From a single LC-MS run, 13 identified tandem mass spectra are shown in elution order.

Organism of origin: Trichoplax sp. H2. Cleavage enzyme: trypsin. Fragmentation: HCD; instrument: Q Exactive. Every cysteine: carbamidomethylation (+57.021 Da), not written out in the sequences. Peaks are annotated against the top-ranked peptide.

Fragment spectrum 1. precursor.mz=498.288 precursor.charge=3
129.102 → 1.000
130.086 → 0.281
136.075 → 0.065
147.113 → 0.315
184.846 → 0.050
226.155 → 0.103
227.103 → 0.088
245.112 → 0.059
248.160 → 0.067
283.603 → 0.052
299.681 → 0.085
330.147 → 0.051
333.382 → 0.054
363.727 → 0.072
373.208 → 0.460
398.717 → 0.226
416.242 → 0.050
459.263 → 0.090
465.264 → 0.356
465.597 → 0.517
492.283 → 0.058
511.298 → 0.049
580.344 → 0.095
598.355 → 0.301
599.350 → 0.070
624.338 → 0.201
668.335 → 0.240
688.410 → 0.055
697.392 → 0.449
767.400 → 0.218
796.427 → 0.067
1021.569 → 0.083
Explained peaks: y1 (147.113), y3 (373.208), y5 (598.355), y5 2+ (299.681), y6 2+ (363.727), y12 2+ (697.392), y12 3+ (465.264), b7 (767.400), y1-H2O (129.102), y1-NH3 (130.086), y5-H2O (580.344), prec-H2O 3+ (492.283), int. PIRDAD (668.335), y12 3+ M+1 (465.597)
Proposed sequence: VPIRDADKPKPEK
ID confidence: 0.90
Formula: C66H113N19O20 | Cleavages seen: 5 of 12 | Measured neutral mass: 1491.842 Da | Stretches of unproven order: P2-D7, P9-K10, P11-E12

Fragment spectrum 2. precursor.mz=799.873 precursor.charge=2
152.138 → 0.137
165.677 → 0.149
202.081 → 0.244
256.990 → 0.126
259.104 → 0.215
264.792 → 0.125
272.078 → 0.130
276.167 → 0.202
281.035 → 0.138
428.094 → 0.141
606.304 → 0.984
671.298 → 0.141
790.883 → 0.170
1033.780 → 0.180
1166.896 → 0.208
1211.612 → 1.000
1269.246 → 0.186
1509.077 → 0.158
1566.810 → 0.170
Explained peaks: y2 (276.167), y10 (1211.612), y10 2+ (606.304), b2 (202.081), b3 (259.104)
Proposed sequence: SNGEPTTIQHEETR
ID confidence: 0.90
Formula: C64H103N21O27 | Cleavages seen: 4 of 13 | Measured neutral mass: 1597.731 Da | Stretches of unproven order: S1-N2, P5-E12, T13-R14

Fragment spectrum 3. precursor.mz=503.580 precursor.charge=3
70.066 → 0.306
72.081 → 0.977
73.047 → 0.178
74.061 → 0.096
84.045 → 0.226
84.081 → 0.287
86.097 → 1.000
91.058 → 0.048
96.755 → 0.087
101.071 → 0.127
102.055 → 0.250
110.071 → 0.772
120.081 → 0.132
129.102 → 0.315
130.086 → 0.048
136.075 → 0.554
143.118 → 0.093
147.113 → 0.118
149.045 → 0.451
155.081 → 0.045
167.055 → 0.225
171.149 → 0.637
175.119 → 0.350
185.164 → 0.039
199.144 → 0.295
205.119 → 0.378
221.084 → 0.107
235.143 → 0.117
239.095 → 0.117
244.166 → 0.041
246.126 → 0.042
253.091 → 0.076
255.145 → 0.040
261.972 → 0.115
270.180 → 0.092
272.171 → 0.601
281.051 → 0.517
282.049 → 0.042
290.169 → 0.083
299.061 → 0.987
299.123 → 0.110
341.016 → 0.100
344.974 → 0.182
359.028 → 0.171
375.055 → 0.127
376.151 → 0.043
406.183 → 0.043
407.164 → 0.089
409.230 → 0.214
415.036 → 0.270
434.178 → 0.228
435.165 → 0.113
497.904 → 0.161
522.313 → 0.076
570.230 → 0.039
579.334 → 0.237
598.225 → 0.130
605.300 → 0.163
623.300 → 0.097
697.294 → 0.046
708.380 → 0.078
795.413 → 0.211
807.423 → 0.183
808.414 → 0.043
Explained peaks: y1 (175.119), y2 (272.171), y3 (409.230), y3 2+ (205.119), y4 (522.313), y5 (579.334), y5 2+ (290.169), y6 (708.380), y7 (795.413), y2-NH3 (255.145), b4-H2O (434.178), b4-NH3 (435.165), b5-NH3 (598.225), b5-H2O 2+ (299.123), b6-NH3 (697.294), a1 (101.071), prec-NH3 3+ (497.904), int. DH (253.091), P immonium (70.066), V immonium (72.081), E-H2O immonium (84.045), L/I immonium (86.097), E immonium (102.055), H immonium (110.071), Y immonium (136.075)
Proposed sequence: QADHYVSEGLHPR
ID confidence: 0.99
Formula: C65H97N21O21 | Cleavages seen: 7 of 12 | Measured neutral mass: 1507.718 Da | Stretches of unproven order: Q1-V6

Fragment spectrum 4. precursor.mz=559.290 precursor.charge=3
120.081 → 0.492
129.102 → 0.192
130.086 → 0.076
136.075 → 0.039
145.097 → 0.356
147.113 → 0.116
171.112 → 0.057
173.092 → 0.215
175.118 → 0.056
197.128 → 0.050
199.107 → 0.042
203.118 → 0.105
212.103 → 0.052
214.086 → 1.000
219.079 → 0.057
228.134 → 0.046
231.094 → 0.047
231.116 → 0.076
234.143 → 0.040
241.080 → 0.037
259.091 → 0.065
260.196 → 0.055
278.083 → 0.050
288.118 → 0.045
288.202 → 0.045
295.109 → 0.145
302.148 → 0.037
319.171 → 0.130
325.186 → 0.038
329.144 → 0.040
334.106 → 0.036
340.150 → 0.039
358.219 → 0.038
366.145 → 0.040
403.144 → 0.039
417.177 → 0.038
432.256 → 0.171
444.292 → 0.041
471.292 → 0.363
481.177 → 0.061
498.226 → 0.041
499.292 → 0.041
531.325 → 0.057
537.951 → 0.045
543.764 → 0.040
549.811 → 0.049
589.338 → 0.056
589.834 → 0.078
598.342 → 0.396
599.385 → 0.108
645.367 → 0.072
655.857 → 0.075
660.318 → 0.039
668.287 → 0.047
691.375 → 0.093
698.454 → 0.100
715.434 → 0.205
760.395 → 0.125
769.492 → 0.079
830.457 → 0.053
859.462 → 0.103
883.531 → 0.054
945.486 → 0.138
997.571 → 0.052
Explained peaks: y1 (147.113), y2 (260.196), y4 (471.292), y5 (599.385), y6 (698.454), y7 (769.492), y8 (883.531), y9 (997.571), y9 2+ (499.292), y10 2+ (549.811), y11 2+ (598.342), y12 2+ (655.857), y13 2+ (691.375), b2 (295.109), b3 (366.145), b4 (481.177), y1-H2O (129.102), y1-NH3 (130.086), y11-H2O 2+ (589.338), y11-NH3 2+ (589.834), b3-CH4SO (302.148), b4-CH4SO (417.177), prec-CH4SO 3+ (537.951), int. PNL (325.186), int. M(ox)AD (334.106), int. PTNNA (498.226), F immonium (120.081)
Proposed sequence: FM(ox)ADPTNNAVKPNLK
ID confidence: 0.99
Formula: C73H118N20O23S | Cleavages seen: 12 of 14 | Measured neutral mass: 1674.848 Da | Stretches of unproven order: F1-M2, P12-N13

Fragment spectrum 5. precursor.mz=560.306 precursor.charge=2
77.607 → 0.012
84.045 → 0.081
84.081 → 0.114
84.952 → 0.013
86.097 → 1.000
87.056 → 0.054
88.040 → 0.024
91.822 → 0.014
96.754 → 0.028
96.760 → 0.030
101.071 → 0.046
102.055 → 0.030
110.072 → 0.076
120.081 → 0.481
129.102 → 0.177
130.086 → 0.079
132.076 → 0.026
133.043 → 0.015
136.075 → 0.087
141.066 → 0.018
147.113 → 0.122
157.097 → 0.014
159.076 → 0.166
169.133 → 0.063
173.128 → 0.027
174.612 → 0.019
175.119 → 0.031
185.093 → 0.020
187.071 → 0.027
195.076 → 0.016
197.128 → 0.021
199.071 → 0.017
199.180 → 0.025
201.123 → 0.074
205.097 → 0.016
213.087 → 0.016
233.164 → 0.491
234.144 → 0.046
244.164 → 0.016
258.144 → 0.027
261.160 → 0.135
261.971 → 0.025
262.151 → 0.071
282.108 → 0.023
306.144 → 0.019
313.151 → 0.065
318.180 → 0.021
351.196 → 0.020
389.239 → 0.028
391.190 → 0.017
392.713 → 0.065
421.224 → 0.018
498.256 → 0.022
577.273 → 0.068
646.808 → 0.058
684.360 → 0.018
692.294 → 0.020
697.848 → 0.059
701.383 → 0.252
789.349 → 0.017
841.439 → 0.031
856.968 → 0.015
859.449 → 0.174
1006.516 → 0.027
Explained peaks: y1 (147.113), y3 (389.239), y6 (701.383), y6 2+ (351.196), y8 (859.449), y9 (1006.516), b2 (261.160), b3 (318.180), y1-H2O (129.102), y1-NH3 (130.086), y2-H2O (258.144), y6-NH3 (684.360), y7-H2O 2+ (392.713), y8-H2O (841.439), y8-H2O 2+ (421.224), a2 (233.164), int. GT-H2O (141.066), int. PS-CO (157.097), int. GT (159.076), int. PS (185.093), int. FG (205.097), int. FGT (306.144), int. PSQ (313.151), E-H2O immonium (84.045), K-NH3 immonium (84.081), L/I immonium (86.097), Q immonium (101.071), E immonium (102.055), F immonium (120.081)
Proposed sequence: IFGTPSQIEK
ID confidence: 0.99
Formula: C51H82N12O16 | Cleavages seen: 6 of 9 | Measured neutral mass: 1118.597 Da | Stretches of unproven order: P5-Q7, I8-E9

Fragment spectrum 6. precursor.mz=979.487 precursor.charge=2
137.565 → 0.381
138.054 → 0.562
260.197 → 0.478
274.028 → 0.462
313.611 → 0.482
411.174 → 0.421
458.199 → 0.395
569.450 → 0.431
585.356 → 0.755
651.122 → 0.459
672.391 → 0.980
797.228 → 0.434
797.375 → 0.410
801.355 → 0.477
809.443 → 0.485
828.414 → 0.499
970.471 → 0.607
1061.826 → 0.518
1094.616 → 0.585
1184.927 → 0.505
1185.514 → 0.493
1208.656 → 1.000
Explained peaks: y2 (260.197), y5 (585.356), y6 (672.391), y7 (809.443), y10 (1094.616), y11 (1208.656), y15 2+ (828.414), prec-H2O 2+ (970.471)
Proposed sequence: GSSACSTVNATLHSPVELK
ID confidence: 0.90
Formula: C81H136N24O30S | Cleavages seen: 7 of 18 | Measured neutral mass: 1956.959 Da | Stretches of unproven order: G1-A4, C5-V8, A10-L12, P15-E17, L18-K19

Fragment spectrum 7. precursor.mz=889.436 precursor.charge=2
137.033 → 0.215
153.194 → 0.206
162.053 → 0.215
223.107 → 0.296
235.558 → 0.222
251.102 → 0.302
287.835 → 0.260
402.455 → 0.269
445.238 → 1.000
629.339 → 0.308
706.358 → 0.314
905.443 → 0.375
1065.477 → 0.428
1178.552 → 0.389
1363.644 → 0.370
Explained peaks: y7 (706.358), y10 (905.443), y11 (1065.477), y12 (1178.552), y14 (1363.644)
Proposed sequence: EATLNALCGAAFGAAGQR
ID confidence: 0.90
Formula: C74H120N24O25S | Cleavages seen: 5 of 17 | Measured neutral mass: 1776.857 Da | Stretches of unproven order: E1-L4, N5-A6, G9-A11, F12-R18

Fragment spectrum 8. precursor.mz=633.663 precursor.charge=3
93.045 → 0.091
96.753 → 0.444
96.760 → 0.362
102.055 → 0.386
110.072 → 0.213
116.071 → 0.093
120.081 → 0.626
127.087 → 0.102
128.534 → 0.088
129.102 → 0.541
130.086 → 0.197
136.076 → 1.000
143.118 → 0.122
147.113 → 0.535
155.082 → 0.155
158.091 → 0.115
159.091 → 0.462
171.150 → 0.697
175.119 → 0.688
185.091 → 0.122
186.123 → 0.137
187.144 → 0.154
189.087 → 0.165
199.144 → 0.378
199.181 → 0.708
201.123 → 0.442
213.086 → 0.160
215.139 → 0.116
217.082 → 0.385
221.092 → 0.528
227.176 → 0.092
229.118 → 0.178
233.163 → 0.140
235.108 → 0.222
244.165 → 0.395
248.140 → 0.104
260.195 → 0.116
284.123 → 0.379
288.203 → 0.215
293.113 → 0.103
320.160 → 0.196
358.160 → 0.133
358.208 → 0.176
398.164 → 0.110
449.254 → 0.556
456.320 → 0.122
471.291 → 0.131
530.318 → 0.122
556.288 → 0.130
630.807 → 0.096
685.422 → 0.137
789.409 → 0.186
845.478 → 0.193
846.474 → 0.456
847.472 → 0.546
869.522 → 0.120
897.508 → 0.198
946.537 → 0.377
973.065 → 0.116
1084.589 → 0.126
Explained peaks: y1 (147.113), y2 (244.165), y3 (358.208), y4 (471.291), y6 (685.422), y8 (897.508), y8 2+ (449.254), b2 (199.144), y1-H2O (129.102), y1-NH3 (130.086), a2 (171.150), int. PGE (284.123), int. VEE (358.160), E immonium (102.055), Y immonium (136.076)
Proposed sequence: VVVEEYPGEPDTLLNPK
ID confidence: 0.99
Formula: C86H135N19O29 | Cleavages seen: 7 of 16 | Measured neutral mass: 1897.967 Da | Stretches of unproven order: V3-E9, P10-D11, T12-L13

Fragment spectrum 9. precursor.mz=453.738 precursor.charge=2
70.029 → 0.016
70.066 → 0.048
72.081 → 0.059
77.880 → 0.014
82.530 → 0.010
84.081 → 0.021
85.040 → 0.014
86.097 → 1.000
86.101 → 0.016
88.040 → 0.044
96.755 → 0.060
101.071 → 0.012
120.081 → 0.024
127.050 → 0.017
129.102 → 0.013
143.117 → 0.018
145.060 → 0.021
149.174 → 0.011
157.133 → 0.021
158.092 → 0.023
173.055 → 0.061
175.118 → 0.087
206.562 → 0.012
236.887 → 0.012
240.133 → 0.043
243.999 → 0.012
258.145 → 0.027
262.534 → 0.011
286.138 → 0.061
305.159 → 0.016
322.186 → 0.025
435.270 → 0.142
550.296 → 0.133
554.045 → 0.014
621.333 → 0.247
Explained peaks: y1 (175.118), y2 (322.186), y3 (435.270), y4 (550.296), y5 (621.333), b2 (173.055), b3 (286.138), y1-NH3 (158.092), y2-NH3 (305.159), a1 (88.040), a2 (145.060), a3 (258.145), L/I immonium (86.097), F immonium (120.081)
Proposed sequence: DGLADIFR
ID confidence: 0.99
Formula: C40H63N11O13 | Cleavages seen: 6 of 7 | Measured neutral mass: 905.461 Da | Stretches of unproven order: D1-G2

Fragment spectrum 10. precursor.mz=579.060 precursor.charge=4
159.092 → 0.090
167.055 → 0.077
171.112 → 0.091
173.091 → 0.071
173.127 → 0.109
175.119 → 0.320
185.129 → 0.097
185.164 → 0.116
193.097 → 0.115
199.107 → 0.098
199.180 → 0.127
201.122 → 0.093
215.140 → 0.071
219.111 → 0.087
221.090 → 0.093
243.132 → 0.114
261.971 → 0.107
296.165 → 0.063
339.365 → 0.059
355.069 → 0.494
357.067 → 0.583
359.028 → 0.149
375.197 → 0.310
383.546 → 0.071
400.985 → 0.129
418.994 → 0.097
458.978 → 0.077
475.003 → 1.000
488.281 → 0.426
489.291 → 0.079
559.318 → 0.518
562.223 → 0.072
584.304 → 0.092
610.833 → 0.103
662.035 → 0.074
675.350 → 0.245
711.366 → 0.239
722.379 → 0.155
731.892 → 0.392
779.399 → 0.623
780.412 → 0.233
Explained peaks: y1 (175.119), y3 (375.197), y4 (488.281), y5 (559.318), y6 (722.379), y7 (779.399), b11 3+ (383.546), b14 2+ (711.366)
Proposed sequence: HQDKVALITAATDGIGYAIAER
ID confidence: 0.90
Formula: C101H165N29O33 | Cleavages seen: 8 of 21 | Measured neutral mass: 2312.211 Da | Stretches of unproven order: H1-A11, T12-G14, A20-E21

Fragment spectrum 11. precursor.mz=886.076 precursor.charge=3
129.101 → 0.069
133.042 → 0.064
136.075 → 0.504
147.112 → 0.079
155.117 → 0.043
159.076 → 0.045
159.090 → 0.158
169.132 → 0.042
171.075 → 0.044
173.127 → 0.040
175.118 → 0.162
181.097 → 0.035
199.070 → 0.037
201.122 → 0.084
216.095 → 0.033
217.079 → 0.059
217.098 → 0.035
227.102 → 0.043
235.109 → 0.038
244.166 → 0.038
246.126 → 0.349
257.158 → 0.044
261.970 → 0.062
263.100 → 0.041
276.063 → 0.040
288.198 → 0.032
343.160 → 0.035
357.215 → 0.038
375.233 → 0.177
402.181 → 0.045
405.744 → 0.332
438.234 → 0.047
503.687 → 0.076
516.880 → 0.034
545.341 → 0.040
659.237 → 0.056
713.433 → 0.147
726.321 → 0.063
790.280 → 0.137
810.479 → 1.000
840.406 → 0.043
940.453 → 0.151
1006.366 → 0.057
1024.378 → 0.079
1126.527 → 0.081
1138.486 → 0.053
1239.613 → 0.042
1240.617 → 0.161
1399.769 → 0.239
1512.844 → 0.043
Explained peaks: y1 (175.118), y3 (375.233), y5 (545.341), y7 (713.433), y7 2+ (357.215), y8 (810.479), y8 2+ (405.744), b6 (659.237), b7 (790.280), b9 (1024.378), y2-NH3 (257.158), b9-H2O (1006.366), b9-H2O 2+ (503.687), int. TG (159.076), int. SL-CO (173.127), int. SL (201.122), int. FS-H2O (217.098), int. FS (235.109), int. CD (276.063), C(cam) immonium (133.042), Y immonium (136.075)
Proposed sequence: HGGEDYMFSLLTGYCDPPAGITVR
ID confidence: 0.90
Formula: C117H174N30O37S2 | Cleavages seen: 8 of 23 | Measured neutral mass: 2655.206 Da | Stretches of unproven order: H1-Y6, F8-S9, L10-D16, P18-A19, G20-I21, T22-V23

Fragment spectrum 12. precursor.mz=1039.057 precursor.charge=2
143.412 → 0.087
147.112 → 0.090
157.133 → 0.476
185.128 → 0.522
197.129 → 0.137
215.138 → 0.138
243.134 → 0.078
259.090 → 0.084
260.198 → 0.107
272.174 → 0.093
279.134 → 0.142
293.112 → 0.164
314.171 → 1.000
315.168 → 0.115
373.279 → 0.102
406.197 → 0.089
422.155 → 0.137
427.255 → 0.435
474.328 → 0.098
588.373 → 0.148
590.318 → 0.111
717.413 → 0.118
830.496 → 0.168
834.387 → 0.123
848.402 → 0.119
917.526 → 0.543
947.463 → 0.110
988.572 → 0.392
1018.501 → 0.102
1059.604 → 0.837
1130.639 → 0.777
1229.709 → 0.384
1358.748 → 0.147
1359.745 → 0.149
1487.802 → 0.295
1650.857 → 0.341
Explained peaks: y1 (147.112), y2 (260.198), y3 (373.279), y4 (474.328), y5 (588.373), y6 (717.413), y7 (830.496), y8 (917.526), y9 (988.572), y10 (1059.604), y11 (1130.639), y12 (1229.709), y13 (1358.748), y14 (1487.802), y15 (1650.857), b2 (185.128), b3 (314.171), b4 (427.255), b5 (590.318), b7 (848.402), b8 (947.463), b9 (1018.501), a2 (157.133), int. TL-H2O (197.129), int. TL (215.138), int. IE (243.134), int. EE (259.090), int. YE (293.112), int. EIY (406.197), int. YEE (422.155), y13 M+1 (1359.745)
Proposed sequence: AIEIYEEVAAASLENTLLK
ID confidence: 0.99
Formula: C93H153N21O32 | Cleavages seen: 17 of 18 | Measured neutral mass: 2076.099 Da | Stretches of unproven order: A1-I2

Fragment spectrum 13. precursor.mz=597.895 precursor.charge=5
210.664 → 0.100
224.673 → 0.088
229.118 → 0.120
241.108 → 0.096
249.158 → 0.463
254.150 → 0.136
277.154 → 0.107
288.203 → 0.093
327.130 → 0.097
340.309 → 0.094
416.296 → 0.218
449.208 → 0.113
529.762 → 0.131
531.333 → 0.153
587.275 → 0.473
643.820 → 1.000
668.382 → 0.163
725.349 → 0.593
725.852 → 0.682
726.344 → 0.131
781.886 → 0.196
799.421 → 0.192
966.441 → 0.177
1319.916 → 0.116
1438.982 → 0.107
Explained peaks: y3 (416.296), y5 (668.382), y6 (799.421), y8 2+ (529.762), y9 2+ (587.275), y10 2+ (643.820), y11 2+ (725.349), y12 2+ (781.886), b2 (229.118), b9 (966.441), int. LY-CO (249.158), int. LY (277.154), y11 2+ M+1 (725.852)
Proposed sequence: VEESGEHVVLGTGELYLDCVMHDLRK
ID confidence: 0.90
Formula: C128H205N35O43S2 | Cleavages seen: 10 of 25 | Measured neutral mass: 2984.439 Da | Stretches of unproven order: V1-E2, E3-V9, L10-E14, C19-V20, H22-D23, L24-K26